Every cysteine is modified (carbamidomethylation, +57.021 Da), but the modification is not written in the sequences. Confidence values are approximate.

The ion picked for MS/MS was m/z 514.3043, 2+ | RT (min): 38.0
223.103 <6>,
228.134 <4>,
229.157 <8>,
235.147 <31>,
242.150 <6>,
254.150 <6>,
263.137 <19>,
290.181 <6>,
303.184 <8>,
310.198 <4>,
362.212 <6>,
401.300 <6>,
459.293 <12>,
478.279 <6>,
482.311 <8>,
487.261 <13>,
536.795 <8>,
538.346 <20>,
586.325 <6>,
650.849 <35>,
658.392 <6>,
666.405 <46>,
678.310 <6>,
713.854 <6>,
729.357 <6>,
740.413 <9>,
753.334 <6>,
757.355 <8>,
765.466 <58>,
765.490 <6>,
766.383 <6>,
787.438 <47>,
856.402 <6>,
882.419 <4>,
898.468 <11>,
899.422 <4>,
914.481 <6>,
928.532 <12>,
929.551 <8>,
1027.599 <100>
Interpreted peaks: 538.346 is y_4, 666.405 is y_5, 765.466 is y_6, 928.532 is y_7, 263.137 is b_2, 362.212 is b_3, 740.413 is b_6, 235.147 is a_2, 1027.599 is precursor, 478.279 is VQHL internal
Best match: VYVQHLLR
Certainty: 0.99
Modified residues: none; Molecular formula: C48H78N14O11; Error: -3.3 ppm; Matched intensity: 54%; Bonds covered: 5 of 7; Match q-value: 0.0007; Neutral mass: 1026.594 Da; Order taken from the database: H5-L6, L7-R8

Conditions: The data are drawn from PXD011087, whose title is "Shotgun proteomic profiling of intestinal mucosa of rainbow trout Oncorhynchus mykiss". The sample under study is from Oncorhynchus mykiss. Posterior intestinal mucosa scraped, pooled from 3 fish, lysed in urea/thiourea/CHAPS buffer, FASP digestion with trypsin/Lys-C, iRT peptides spiked; microflow C18 LC on TripleTOF 5600+, information-dependent acquisition (Top-40) for library, SWATH for quantification. Sample details: material: posterior intestinal mucosa; treatment: mock exposure (sterile tryptic soya broth); time: 3 days post exposure; extract: FASP tryptic digest. Proteins were subjected to digestion with trypsin. Instrument: TripleTOF 5600.